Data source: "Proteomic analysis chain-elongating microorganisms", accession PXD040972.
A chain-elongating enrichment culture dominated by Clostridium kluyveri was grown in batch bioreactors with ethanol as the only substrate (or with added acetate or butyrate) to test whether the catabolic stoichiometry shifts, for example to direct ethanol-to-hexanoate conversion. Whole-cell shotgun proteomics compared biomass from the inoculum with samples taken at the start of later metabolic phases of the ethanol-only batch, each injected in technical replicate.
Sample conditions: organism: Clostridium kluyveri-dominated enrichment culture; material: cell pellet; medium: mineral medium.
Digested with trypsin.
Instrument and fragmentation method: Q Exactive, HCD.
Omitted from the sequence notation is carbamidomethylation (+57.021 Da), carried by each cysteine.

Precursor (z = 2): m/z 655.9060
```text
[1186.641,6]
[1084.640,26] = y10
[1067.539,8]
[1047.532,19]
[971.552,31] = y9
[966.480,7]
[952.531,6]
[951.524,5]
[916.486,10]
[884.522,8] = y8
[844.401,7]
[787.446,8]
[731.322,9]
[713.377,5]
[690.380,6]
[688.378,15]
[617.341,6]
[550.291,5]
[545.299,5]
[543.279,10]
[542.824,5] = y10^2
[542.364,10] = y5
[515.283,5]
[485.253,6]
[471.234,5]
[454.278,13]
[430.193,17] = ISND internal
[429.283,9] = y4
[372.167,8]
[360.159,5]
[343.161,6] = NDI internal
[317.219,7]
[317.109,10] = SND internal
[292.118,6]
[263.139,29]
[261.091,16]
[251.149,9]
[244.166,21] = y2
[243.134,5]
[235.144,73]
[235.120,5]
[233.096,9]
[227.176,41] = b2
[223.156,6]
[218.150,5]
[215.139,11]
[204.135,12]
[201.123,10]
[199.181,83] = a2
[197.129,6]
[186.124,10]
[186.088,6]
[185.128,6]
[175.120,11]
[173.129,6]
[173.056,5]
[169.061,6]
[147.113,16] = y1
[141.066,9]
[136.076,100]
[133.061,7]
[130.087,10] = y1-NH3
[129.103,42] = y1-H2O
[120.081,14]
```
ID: LIISNDILGKPK
Conf.: 99%
Molecular formula: C60H107N15O17
Precursor mass error: +0.4 ppm
Explained intensity: 37%
Backbone bonds with an ion: 7 of 11
Neutral mass: 1309.797 Da